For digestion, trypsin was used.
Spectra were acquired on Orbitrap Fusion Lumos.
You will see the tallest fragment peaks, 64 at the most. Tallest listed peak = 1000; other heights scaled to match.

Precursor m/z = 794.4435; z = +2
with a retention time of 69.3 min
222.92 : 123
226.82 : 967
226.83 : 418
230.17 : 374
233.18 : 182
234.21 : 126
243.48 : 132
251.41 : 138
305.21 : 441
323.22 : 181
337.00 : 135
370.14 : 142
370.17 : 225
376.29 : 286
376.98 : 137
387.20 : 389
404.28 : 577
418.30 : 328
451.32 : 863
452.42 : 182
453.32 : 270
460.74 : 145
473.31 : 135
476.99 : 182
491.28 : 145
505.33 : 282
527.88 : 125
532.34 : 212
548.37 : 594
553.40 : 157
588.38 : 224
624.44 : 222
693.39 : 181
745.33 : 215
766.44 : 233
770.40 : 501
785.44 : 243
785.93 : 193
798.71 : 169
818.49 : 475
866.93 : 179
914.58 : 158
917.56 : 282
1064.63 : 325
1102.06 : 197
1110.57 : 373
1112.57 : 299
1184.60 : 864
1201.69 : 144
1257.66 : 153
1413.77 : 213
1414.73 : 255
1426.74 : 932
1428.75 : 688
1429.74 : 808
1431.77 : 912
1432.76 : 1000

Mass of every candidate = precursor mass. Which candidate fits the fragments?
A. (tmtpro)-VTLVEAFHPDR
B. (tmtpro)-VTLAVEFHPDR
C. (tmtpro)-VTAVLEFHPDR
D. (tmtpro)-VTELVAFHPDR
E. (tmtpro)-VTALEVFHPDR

The answer is E. b and y ion matches: 8 for A, 8 for B, 8 for C, 8 for D and 10 for E.

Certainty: very high, 99%
Interpreted peaks: 305.21 is whole tag, 370.17 is y3-NH3+, 376.29 is a1+, 387.20 is y3+, 404.28 is b1+, 505.33 is b2+, 548.37 is a3+, 770.40 is y6+, 785.44 is p-H2O++, 785.93 is p-NH3++, 818.49 is b5+, 917.56 is b6+, 1064.63 is b7+, 1184.60 is y10+, 1201.69 is b8+, 1413.77 is b10+